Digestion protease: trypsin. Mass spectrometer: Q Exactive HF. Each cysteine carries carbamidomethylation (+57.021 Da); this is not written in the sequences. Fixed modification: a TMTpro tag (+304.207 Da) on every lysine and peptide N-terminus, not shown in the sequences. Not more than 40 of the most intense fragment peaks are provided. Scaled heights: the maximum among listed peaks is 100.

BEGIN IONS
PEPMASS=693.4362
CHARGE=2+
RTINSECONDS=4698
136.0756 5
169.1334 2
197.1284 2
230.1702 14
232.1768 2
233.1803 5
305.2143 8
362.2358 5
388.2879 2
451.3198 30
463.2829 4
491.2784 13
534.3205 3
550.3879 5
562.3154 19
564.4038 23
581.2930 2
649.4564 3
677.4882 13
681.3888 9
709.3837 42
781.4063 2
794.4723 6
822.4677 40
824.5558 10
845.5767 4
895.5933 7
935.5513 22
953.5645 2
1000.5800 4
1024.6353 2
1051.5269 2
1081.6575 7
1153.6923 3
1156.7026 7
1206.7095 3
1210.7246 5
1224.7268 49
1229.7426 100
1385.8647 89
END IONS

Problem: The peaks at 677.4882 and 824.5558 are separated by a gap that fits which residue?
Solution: Difference 147.0676, in line with phenylalanine (F) (residue mass 147.0684).

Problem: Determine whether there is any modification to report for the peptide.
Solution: None.

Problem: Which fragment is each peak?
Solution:
1385.8647 → prec
709.3837 → b4
822.4677 → b5
451.3198 → y1
564.4038 → y2
935.5513 → b6
562.3154 → b3
677.4882 → y3
491.2784 → b2
824.5558 → y4
681.3888 → a4
305.2143 → intact tag
895.5933 → y5
794.4723 → a5
362.2358 → b1
463.2829 → a2
534.3205 → a3
1024.6353 → y6

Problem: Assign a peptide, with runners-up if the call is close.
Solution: GEAFILK (high)

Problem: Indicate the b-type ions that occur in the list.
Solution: b1, b2, b3, b4, b5 and b6.

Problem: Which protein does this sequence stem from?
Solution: Alpha-1-macroglobulin (A1m, Q63041), residues 819 to 825 (other genes whose proteins hold it: 1).